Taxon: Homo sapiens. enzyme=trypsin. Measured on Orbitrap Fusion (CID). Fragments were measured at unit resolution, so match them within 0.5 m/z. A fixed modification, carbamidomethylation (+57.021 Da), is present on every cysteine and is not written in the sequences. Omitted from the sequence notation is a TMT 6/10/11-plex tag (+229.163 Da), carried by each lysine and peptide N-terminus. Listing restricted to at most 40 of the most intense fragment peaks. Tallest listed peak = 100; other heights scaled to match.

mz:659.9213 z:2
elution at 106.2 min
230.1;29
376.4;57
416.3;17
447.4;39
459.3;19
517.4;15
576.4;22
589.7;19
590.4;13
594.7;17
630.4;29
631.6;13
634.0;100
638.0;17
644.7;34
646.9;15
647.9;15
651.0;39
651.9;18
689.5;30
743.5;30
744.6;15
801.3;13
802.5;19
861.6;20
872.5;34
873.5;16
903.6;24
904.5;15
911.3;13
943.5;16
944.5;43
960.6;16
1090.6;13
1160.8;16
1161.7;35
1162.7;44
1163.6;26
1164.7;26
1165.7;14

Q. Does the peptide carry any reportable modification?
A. No modification to report.

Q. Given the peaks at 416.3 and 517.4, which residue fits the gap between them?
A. Observed difference: 101.1. Matching residue: threonine (T). Residue mass: 101.0.

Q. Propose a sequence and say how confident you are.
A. SVTLLEAK (prob. 99%)

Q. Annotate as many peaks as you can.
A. {"376.4": "y1+", "447.4": "y2+", "576.4": "y3+", "689.5": "y4+", "802.5": "y5+", "903.6": "y6+", "416.3": "b2+", "517.4": "b3+", "630.4": "b4+", "743.5": "b5+", "872.5": "b6+", "943.5": "b7+", "651.0": "p-H2O++", "631.6": "b4+ isotope", "744.6": "b5+ isotope", "873.5": "b6+ isotope", "904.5": "y6+ isotope"}

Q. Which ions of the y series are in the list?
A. y1, y2, y3, y4, y5 and y6.

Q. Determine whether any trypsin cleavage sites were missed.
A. None.

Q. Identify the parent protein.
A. Tyrosine-protein kinase RYK (RYK, P34925), residues 310 to 317.